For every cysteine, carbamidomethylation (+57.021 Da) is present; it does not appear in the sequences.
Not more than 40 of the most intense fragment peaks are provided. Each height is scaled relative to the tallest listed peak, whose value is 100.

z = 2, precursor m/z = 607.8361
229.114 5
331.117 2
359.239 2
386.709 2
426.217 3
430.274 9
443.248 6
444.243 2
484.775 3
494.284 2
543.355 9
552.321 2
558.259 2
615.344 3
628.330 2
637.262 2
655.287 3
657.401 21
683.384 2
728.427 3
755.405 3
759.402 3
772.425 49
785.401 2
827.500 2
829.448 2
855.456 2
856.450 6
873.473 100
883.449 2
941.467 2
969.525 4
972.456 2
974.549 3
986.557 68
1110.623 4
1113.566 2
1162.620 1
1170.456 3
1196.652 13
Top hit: DILTDNIALAR - 99%
Modifications: none
Molecular formula: C52H91N15O18
Source protein: Uncharacterized protein (PDIGIT_LOCUS6800, A0A9W4UCM3)
Position in protein: 204-214
Organism: Periconia digitata
Precursor neutral mass: 1213.658 Da
Stretches of unproven order: D1-I2, A10-R11
Fragment assignments: 229.11 is b2, 359.24 is y3, 430.27 is y4, 443.25 is b4, 484.78 is y9-18^2, 543.36 is y5, 655.29 is b6-17, 657.40 is y6, 755.41 is y7-17, 772.43 is y7, 785.40 is b7, 855.46 is y8-18, 873.47 is y8, 969.53 is b9, 986.56 is y9

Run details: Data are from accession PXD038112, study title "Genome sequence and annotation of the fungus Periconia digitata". The sample analysed here came from Periconia digitata. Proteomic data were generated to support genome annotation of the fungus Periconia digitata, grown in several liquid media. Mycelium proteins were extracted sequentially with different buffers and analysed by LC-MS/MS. Recorded for this sample: strain: Y3 (CNCM I-4278); material: mycelium. Enzyme used for proteolysis: trypsin. Measured on timsTOF Pro.